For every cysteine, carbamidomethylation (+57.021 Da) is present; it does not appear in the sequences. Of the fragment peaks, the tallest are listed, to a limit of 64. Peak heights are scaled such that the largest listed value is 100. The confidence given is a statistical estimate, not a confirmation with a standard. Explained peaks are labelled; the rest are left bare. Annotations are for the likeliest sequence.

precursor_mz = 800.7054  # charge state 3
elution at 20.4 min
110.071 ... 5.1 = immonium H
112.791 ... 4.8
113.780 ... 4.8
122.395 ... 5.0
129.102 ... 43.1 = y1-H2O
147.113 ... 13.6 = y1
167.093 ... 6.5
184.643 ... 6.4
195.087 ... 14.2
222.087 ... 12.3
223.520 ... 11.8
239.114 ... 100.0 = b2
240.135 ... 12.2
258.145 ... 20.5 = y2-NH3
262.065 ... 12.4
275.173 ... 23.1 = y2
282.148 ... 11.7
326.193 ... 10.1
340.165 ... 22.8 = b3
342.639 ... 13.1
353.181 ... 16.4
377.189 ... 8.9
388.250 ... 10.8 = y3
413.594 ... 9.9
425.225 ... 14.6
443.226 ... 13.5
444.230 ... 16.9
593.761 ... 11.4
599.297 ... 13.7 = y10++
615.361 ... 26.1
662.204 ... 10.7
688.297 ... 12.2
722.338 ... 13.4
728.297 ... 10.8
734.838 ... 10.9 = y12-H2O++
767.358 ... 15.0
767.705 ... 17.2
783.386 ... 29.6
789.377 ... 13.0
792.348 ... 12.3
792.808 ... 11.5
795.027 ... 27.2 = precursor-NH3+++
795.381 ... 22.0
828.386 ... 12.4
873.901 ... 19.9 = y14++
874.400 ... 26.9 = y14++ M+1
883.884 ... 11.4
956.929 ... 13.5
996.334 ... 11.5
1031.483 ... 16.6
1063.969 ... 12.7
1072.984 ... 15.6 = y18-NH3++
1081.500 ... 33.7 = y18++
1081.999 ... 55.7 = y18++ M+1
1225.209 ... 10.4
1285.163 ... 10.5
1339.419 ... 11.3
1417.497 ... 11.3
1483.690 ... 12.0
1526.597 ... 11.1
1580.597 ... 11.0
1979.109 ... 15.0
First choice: THTGEKPYECSECGKTFIQK, 90%
Modified residues: only the fixed ones
Molecular formula: C102H158N28O35S2
Calculated mass: 2399.0886 Da
Backbone bonds with an ion: 7 of 19
Measured neutral mass: 2399.094 Da
Stretches of unproven order: T1-H2, G4-K6, P7-C10, S11-F17

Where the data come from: Conditions of this sample: run type: standard. Fragment ions were generated by HCD. The sample consists of synthetic peptides.